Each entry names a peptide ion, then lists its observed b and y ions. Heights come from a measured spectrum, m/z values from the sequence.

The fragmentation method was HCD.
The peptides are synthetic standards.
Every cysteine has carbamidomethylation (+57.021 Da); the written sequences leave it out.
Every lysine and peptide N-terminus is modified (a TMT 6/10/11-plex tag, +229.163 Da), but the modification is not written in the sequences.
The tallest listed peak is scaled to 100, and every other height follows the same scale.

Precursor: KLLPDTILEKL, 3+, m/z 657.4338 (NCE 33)
(132.102) 1 = y1
(245.184) 5 = y2++
(294.218) 5 = b1++
(350.760) 17 = b2++
(407.302) 100 = b3++
(455.828) 2 = b4++
(489.360) 15 = y2
(513.342) 60 = b5++
(563.865) 27 = b6++
(579.353) 4 = y8++
(587.428) 3 = b1
(618.402) 21 = y3
(620.407) 37 = b7++
(676.950) 17 = b8++
(700.512) 3 = b2
(731.486) 28 = y4
(741.471) 9 = b9++
(813.596) 9 = b3
(844.570) 7 = y5
(945.618) 17 = y6
(1126.724) 2 = b6
(1157.698) 30 = y8
(1270.782) 2 = y9

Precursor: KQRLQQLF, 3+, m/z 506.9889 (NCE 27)
(166.086) 63 = y1
(279.170) 18 = y2
(294.218) 11 = b1++
(407.229) 3 = y3
(436.298) 13 = b3++
(492.840) 13 = b4++
(556.869) 21 = b5++
(620.898) 100 = b6++
(677.440) 71 = b7++
(932.531) 3 = y7

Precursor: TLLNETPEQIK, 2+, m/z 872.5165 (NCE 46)
(331.218) 100 = b1
(376.276) 37 = y1
(444.302) 67 = b2
(489.360) 14 = y2
(557.386) 30 = b3
(617.418) 7 = y3
(671.429) 30 = b4
(746.461) 3 = y4
(800.472) 17 = b5
(843.514) 10 = y5
(901.519) 5 = b6

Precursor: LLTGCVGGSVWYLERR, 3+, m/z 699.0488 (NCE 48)
(166.114) 23 = y2++
(175.119) 100 = y1
(331.220) 11 = y2
(343.254) 94 = b1
(368.709) 3 = y5++
(456.338) 63 = b2
(460.263) 2 = y3
(461.748) 4 = y6++
(557.386) 42 = b3
(573.347) 3 = y4
(614.407) 44 = b4
(661.354) 2 = y11++
(736.410) 3 = y5
(774.438) 34 = b5
(873.507) 4 = b6
(922.489) 2 = y6
(930.528) 5 = b7
(987.549) 5 = b8
(1074.582) 4 = b9
(1165.611) 2 = y9

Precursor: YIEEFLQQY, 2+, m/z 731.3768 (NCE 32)
(182.081) 7 = y1
(310.140) 6 = y2
(393.234) 6 = b1
(438.198) 1 = y3
(506.318) 7 = b2
(635.360) 13 = b3
(764.403) 65 = b4
(911.471) 100 = b5
(1024.555) 51 = b6
(1152.614) 26 = b7

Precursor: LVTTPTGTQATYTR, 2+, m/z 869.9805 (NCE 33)
(175.119) 18 = y1
(276.167) 4 = y2
(343.254) 100 = b1
(439.230) 4 = y3
(442.323) 64 = b2
(540.278) 3 = y4
(543.370) 31 = b3
(548.275) 2 = y10++
(611.315) 4 = y5
(644.418) 33 = b4
(739.373) 2 = y6
(840.421) 1 = y7
(842.518) 4 = b6
(897.442) 3 = y8
(899.540) 2 = b7
(998.490) 1 = y9
(1000.588) 3 = b8
(1095.543) 23 = y10
(1128.646) 2 = b9
(1196.591) 6 = y11
(1199.683) 1 = b10
(1297.638) 12 = y12
(1300.731) 1 = b11
(1396.707) 7 = y13

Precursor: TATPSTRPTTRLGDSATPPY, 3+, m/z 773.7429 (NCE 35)
(182.081) 1 = y1
(279.134) 50 = y2
(331.218) 7 = b1
(376.187) 100 = y3
(402.255) 4 = b2
(472.772) 25 = b7++
(477.234) 3 = y4
(503.303) 15 = b3
(622.346) 2 = b10++
(687.387) 5 = b5
(700.396) 2 = b11++
(766.397) 3 = y14++
(788.435) 3 = b6
(816.921) 2 = y15++
(842.963) 15 = b14++
(886.479) 4 = b15++
(908.963) 5 = y17++
(921.997) 5 = b16++
(944.536) 1 = b7
(972.521) 13 = b17++
(995.005) 5 = y19++
(1375.685) 13 = y13

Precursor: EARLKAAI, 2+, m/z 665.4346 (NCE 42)
(132.102) 4 = y1
(203.139) 5 = y2
(359.213) 42 = b1
(430.250) 14 = b2
(486.332) 100 = y7++
(528.850) 28 = b5++
(564.369) 31 = b6++
(586.351) 35 = b3
(599.887) 28 = b7++
(631.434) 25 = y4
(699.435) 15 = b4
(744.518) 21 = y5
(971.656) 25 = y7

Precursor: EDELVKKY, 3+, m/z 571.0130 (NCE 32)
(359.213) 18 = b1
(448.802) 11 = y3++
(474.240) 60 = b2
(498.336) 6 = y4++
(539.339) 19 = y2
(554.878) 38 = y5++
(586.850) 12 = b6++
(603.282) 29 = b3
(619.400) 100 = y6++
(676.913) 44 = y7++
(716.366) 21 = b4
(815.435) 18 = b5
(896.597) 11 = y3
(995.665) 6 = y4

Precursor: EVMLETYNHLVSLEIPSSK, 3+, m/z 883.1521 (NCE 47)
(359.213) 62 = b1
(376.276) 27 = y1
(458.281) 65 = b2
(463.308) 25 = y2
(550.340) 19 = y3
(589.322) 100 = b3
(647.393) 87 = y4
(673.834) 9 = b9++
(702.406) 60 = b4
(760.477) 8 = y5
(831.448) 69 = b5
(932.496) 41 = b6
(1095.559) 9 = b7
(1209.602) 19 = b8